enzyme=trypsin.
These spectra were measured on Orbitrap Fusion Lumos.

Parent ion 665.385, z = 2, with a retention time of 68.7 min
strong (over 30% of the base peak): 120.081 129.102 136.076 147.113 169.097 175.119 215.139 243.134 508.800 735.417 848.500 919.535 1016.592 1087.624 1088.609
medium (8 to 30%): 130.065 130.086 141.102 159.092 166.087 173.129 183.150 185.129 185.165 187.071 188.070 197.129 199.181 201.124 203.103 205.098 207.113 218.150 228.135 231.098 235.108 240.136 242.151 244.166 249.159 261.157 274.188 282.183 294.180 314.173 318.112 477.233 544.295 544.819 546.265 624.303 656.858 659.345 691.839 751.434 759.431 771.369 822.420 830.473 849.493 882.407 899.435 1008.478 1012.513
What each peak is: y(1) (175.119), y(2) (274.188), y(6) (735.417), y(7) (848.500), y(8) (919.535), y(9) (1016.592), y(9)++ (508.800), y(10) (1087.624), b(2) (243.134), b(3) (314.173), a(2) (215.139), internal AP-CO (141.102), internal AP (169.097), internal LS-CO (173.129), internal AL (185.129), internal LS (201.124), internal QV (228.135), internal APA (240.136), internal PAL (282.183), imm F (120.081)
ID: LEAPALSQVFVR
Conf.: secure, 99%
Modified residues: none
Formula: C61H100N16O17
Theoretical neutral mass: 1328.7452 Da
Explained intensity: 52%
Cleavages seen: 7 of 11
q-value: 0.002
Precursor neutral mass: 1328.755 Da